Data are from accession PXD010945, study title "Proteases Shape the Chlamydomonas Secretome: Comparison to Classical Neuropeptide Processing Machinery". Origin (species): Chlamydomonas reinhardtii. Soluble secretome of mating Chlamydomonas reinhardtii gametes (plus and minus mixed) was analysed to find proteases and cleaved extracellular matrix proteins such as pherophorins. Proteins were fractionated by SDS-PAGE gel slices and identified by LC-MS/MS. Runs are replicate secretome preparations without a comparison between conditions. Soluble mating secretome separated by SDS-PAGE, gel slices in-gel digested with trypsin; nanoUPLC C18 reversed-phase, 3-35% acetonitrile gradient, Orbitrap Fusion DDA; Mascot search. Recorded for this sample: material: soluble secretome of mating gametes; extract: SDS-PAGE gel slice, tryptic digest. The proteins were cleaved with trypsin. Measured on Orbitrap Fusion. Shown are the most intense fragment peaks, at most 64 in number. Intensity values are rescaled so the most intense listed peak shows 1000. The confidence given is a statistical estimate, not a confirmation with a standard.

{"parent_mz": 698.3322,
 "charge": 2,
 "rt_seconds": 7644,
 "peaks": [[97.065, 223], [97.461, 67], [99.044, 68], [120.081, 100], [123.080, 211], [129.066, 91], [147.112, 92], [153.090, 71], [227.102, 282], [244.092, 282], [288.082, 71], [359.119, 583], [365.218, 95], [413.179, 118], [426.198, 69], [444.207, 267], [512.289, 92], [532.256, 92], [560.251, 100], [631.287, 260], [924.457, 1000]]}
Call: AGDDIPEWFAFK
Probability: 0.99
Modified residues: none | Chemical formula: C67H90N14O19 | Error: -0.6 ppm | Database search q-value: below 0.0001 | Order not fixed by the main ion series: A1-G2, P6-W8, A10-F11
Explained peaks:
immonium F	120.081
b2	129.066
y1	147.112
int. PE	227.102
b3	244.092
int. GDD	288.082
b4	359.119
y3	365.218
int. PEW	413.179
y4	512.289
int. PEWF	560.251
int. PEWFA	631.287
y7	924.457